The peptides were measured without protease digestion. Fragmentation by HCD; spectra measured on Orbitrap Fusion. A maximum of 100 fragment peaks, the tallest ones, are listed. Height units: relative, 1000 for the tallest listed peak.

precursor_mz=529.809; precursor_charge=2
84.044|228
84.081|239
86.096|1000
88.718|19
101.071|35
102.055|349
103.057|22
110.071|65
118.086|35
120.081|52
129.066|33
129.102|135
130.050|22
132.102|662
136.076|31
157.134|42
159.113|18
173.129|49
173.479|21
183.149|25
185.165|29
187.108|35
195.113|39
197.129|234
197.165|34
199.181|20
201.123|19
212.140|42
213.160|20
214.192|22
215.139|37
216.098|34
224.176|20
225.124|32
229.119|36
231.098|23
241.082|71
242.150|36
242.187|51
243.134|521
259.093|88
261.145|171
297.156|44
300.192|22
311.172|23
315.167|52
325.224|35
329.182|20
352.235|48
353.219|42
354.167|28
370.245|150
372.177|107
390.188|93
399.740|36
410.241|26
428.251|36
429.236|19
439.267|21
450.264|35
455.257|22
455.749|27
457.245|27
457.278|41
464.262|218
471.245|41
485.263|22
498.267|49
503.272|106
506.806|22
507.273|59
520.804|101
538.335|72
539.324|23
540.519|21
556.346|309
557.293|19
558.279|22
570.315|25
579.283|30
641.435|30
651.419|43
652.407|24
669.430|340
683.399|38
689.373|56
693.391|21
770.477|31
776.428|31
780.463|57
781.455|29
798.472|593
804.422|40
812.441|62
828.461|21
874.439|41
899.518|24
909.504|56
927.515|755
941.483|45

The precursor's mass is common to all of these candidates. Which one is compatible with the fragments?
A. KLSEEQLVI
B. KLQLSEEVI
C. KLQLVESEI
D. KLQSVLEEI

It is D, KLQSVLEEI.

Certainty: near certain, 99%
Labelled peaks: 84.04 [E-H2O immonium], 84.08 [K-NH3 immonium], 86.10 [L/I immonium], 101.07 [Q immonium], 102.06 [E immonium], 103.06 [E immonium iso1], 132.10 [y1], 159.11 [int SV-CO], 185.17 [int VL-CO], 187.11 [int SV], 213.16 [int VL], 214.19 [a2], 216.10 [int QS], 224.18 [b2-H2O], 231.10 [int EE-CO], 241.08 [int EE-H2O], 242.15 [int LQ], 242.19 [b2], 243.13 [y2-H2O], 259.09 [int EE], 261.15 [y2], 297.16 [int QSV-H2O], 300.19 [int SVL], 311.17 [int LQS-H2O], 315.17 [int QSV], 329.18 [int LQS], 352.24 [b3-H2O], 353.22 [b3-NH3], 370.25 [b3], 372.18 [y3-H2O], 390.19 [y3], 399.74 [b7++], 428.25 [int LQSV], 429.24 [int SVLE], 439.27 [b4-H2O], 455.26 [b8-H2O++], 455.75 [b8-NH3++], 457.28 [b4], 464.26 [b8++], 471.25 [int VLEE], 485.26 [y4-H2O], 503.27 [y4], 520.80 [precursor-H2O++], 538.34 [b5-H2O], 539.32 [b5-NH3], 556.35 [b5], 641.44 [a6], 651.42 [b6-H2O], 652.41 [b6-NH3], 669.43 [b6], 689.37 [y6], 770.48 [a7], 780.46 [b7-H2O], 798.47 [b7], 899.52 [a8], 909.50 [b8-H2O], 927.52 [b8]